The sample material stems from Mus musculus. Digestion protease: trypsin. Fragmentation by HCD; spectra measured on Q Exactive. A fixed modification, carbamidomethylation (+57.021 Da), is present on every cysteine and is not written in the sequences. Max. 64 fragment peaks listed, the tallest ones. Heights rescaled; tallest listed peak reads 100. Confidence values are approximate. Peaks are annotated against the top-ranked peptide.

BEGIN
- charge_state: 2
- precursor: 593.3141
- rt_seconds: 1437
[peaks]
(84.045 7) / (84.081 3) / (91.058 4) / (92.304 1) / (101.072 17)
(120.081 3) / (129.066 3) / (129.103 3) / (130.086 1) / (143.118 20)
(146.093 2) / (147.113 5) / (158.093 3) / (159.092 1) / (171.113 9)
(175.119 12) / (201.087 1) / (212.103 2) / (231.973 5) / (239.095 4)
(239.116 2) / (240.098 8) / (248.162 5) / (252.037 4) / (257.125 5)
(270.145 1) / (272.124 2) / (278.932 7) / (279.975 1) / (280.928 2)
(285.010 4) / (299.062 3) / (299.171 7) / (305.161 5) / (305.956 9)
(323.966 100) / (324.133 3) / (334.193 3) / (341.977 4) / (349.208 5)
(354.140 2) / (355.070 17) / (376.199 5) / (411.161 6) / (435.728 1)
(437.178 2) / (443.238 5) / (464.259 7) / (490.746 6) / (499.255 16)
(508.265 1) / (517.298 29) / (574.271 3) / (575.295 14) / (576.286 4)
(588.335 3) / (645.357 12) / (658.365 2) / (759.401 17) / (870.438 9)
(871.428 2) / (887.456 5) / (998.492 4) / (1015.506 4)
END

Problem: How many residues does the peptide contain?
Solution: 12 residues.

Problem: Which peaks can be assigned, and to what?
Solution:
147.113: y1
248.162: y2
349.208: y3
517.298: y5
588.335: y6
645.357: y7
759.401: y8
887.456: y9
1015.506: y10
508.265: y10 2+
171.113: b2
299.171: b3
129.103: y1-H2O
130.086: y1-NH3
870.438: y9-NH3
998.492: y10-NH3
499.255: y10-H2O 2+
143.118: a2
270.145: int PAT
84.045: imm. Q-NH3
84.081: imm. K-NH3
101.072: imm. Q

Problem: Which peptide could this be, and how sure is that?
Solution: AVQQNGAPATTK, 99%